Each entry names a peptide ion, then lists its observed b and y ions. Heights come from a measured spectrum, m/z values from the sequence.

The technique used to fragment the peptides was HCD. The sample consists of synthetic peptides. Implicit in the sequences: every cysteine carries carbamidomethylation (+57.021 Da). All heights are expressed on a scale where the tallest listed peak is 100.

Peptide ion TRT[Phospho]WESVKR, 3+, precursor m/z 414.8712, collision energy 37
175.119 74 "y1"
201.645 6 "y3 2+"
245.161 21 "y4 2+"
258.156 26 "b2"
303.214 68 "y2"
402.282 38 "y3"
439.170 5 "b3"
489.314 100 "y4"
618.357 24 "y5"
625.249 2 "b4"
804.436 3 "y6"

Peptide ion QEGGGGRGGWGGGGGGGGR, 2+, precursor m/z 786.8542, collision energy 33
175.119 8 "y1"
232.140 2 "y2"
258.108 7 "b2"
315.130 2 "b3"
346.183 2 "y4"
403.205 1 "y5"
460.226 2 "y6"
500.223 1 "b11 2+"
517.248 6 "y7"
557.245 1 "b13 2+"
572.771 1 "y14 2+"
574.269 8 "y8"
601.282 2 "y15 2+"
614.266 5 "b15 2+"
629.793 5 "y16 2+"
631.291 23 "y9"
642.295 10 "b7"
658.304 100 "y17 2+"
699.317 2 "b8"
699.798 2 "b18 2+"
722.825 6 "y18 2+"
756.338 2 "b9"
817.370 8 "y10"
874.391 9 "y11"
931.413 31 "y12"
942.418 4 "b10"
1113.482 2 "b13"
1227.525 2 "b15"
1398.589 6 "b18"

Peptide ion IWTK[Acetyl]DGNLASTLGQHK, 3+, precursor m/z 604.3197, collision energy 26
147.113 2 "y1"
284.172 4 "y2"
300.171 22 "b2"
342.195 2 "y6 2+"
385.711 6 "y7 2+"
401.218 2 "b3"
421.230 3 "y8 2+"
429.211 4 "b7 2+"
469.252 12 "y4"
485.753 7 "b8 2+"
521.272 2 "b9 2+"
563.304 4 "y11 2+"
582.336 7 "y5"
620.818 9 "y12 2+"
683.383 7 "y6"
705.870 17 "y13 2+"
756.394 100 "y14 2+"
764.394 1 "b14 2+"
770.416 27 "y7"
832.923 1 "b15 2+"
841.453 18 "y8"
849.434 20 "y15 2+"
857.415 10 "b7"
954.537 3 "y9"
970.499 4 "b8"
1125.601 3 "y11"
1240.628 6 "y12"

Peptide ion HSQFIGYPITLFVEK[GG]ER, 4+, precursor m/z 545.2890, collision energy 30
175.119 11 "y1"
225.098 10 "b2"
273.653 2 "y3 2+"
304.162 11 "y2"
307.158 4 "b5 2+"
335.669 6 "b6 2+"
338.175 3 "y4 2+"
353.157 26 "b3"
387.709 6 "y5 2+"
417.201 3 "b7 2+"
449.254 16 "y10 3+"
461.243 6 "y6 2+"
500.225 87 "b4"
517.785 3 "y7 2+"
546.299 25 "y3"
568.309 11 "y8 2+"
613.309 15 "b5"
624.851 4 "y9 2+"
670.331 100 "b6"
673.377 95 "y10 2+"
675.342 50 "y4"
702.869 3 "b12 2+"
754.909 4 "y11 2+"
774.410 46 "y5"
783.420 4 "y12 2+"
833.394 26 "b7"
913.496 4 "y14 2+"
921.479 63 "y6"
1034.563 22 "y7"
1135.611 53 "y8"
1248.695 7 "y9"
1345.747 3 "y10"

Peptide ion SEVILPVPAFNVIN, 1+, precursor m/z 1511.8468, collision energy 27
217.082 5 "b2"
246.145 1 "y2"
316.150 27 "b3"
429.234 40 "b4"
542.318 22 "b5"
606.325 2 "y5"
639.371 11 "b6"
738.440 12 "b7"
774.414 100 "y7"
906.529 3 "b9"
970.536 42 "y9"
1053.598 4 "b10"
1083.620 17 "y10"
1167.641 2 "b11"
1196.704 2 "y11"
1266.709 7 "b12"
1379.793 4 "b13"

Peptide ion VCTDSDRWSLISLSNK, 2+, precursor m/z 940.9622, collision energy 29
147.113 27 "y1"
260.106 19 "b2"
261.156 44 "y2"
348.188 74 "y3"
461.272 27 "y4"
548.304 100 "y5"
554.230 14 "b9 2+"
602.346 11 "y10 2+"
610.772 16 "b10 2+"
661.388 23 "y6"
667.314 12 "b11 2+"
703.375 23 "y12 2+"
710.830 10 "b12 2+"
811.413 12 "y14 2+"
834.341 16 "b7"
891.428 17 "y15 2+"
1020.420 15 "b8"
1107.452 19 "b9"
1203.684 11 "y10"
1220.536 53 "b10"
1333.620 94 "b11"
1405.743 8 "y12"
1420.653 29 "b12"
1520.770 7 "y13"
1533.737 52 "b13"
1620.769 25 "b14"
1621.818 27 "y14"
1734.812 8 "b15"

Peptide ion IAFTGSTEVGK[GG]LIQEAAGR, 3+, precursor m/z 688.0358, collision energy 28
175.119 17 "y1"
185.128 64 "b2"
232.140 16 "y2"
303.178 14 "y3"
332.197 19 "b3"
374.215 19 "y4"
433.245 11 "b4"
503.257 41 "y5"
550.315 6 "y9 2+"
578.825 16 "y10 2+"
628.359 12 "y11 2+"
631.316 78 "y6"
659.854 11 "b12 2+"
692.881 11 "y12 2+"
743.405 20 "y13 2+"
744.400 60 "y7"
786.921 19 "y14 2+"
807.388 7 "b8"
815.431 82 "y15 2+"
844.946 7 "b15 2+"
857.484 43 "y8"
865.955 83 "y16 2+"
880.465 9 "b16 2+"
939.489 100 "y17 2+"
975.008 51 "y18 2+"
1156.643 34 "y10"
1255.712 11 "y11"

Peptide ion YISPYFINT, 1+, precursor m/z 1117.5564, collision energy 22
234.108 1 "y2"
364.187 2 "b3"
461.239 2 "b4"
494.261 6 "y4"
624.303 10 "b5"
754.377 100 "y6"
771.371 61 "b6"
841.409 51 "y7"
884.455 75 "b7"
998.498 20 "b8"

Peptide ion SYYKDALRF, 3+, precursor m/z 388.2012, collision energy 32
166.086 19 "y1"
322.187 9 "y2"
375.219 13 "y6 2+"
435.271 9 "y3"
456.751 3 "y7 2+"
506.309 39 "y4"
621.336 100 "y5"
749.430 29 "y6"
912.494 6 "y7"

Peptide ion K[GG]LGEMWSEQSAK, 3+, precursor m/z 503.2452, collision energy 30
147.113 23 "y1"
218.150 5 "y2"
305.182 11 "y3"
325.161 4 "y6 2+"
356.229 11 "b2"
413.251 3 "b3"
418.201 2 "y7 2+"
430.210 2 "b6 2+"
433.241 16 "y4"
483.721 2 "y8 2+"
542.293 26 "b4"
562.283 22 "y5"
649.315 100 "y6"
673.334 51 "b5"
835.394 27 "y7"
859.413 3 "b6"
966.435 2 "y8"